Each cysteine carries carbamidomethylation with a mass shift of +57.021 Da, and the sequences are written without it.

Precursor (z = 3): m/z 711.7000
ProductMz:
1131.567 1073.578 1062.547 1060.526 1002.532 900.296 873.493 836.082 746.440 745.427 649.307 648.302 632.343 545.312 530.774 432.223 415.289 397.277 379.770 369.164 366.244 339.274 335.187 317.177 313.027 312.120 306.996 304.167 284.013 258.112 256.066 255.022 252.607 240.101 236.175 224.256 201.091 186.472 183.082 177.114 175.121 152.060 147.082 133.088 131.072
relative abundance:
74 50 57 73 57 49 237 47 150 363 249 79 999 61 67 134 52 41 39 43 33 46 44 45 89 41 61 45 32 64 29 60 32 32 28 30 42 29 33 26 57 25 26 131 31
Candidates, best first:
- LGVALMM[+15.9949]AQEAEQISIQER	0.50
- LGVALM[+15.9949]MAQEAEQISIQER	0.50
The site of the modification is ambiguous.
Species: Homo sapiens; Neutral mass: 2132.078 Da
Annotated peaks for the first candidate: y1 = 175.12; int EA = 201.09; int QE-18 = 240.10; int QE = 258.11; y2 = 304.17; y3 = 432.22; y4 = 545.31; y5 = 632.34; y6 = 745.43; y7 = 873.49; y8 = 1002.53; b10 = 1060.53; y9 = 1073.58; b11 = 1131.57

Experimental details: The sample material stems from Homo sapiens. Proteolysis was carried out with trypsin. Ions fragmented via HCD.